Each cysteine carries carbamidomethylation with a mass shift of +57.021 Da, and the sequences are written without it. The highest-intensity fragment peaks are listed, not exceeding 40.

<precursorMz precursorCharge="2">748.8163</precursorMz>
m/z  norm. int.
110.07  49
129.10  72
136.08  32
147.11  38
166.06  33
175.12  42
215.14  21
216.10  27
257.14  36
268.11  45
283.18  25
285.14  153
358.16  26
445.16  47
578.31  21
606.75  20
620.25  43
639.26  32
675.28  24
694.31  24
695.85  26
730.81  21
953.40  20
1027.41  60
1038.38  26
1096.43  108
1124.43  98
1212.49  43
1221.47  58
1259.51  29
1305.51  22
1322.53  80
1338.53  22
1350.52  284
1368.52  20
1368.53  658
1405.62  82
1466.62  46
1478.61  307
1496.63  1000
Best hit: no confident match
Neutral mass: 1495.618 Da

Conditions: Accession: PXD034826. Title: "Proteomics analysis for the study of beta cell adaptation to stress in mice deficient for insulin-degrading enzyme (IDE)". Sample species: Mus musculus. The study asks how deficiency of insulin-degrading enzyme (IDE) affects protein homeostasis and the unfolded protein response in pancreatic beta cells. Islets from three IDE knockout and three wild-type non-obese diabetic (NOD) mice were compared by label-free proteomics, each sample injected three times. Islets (~100 per mouse) lysed in RIPA, ethanol-precipitated, reduced/alkylated (TCEP/CAA), trypsin digested; nanoLC on 50 cm C18 column, 180 min gradient, Q Exactive Plus, top-10 data-dependent HCD, triplicate injections. Sample details: strain: NOD; material: pancreatic islets. The protease here was trypsin. Fragment peaks have been charge-reduced to 1+ wherever their charge could be determined.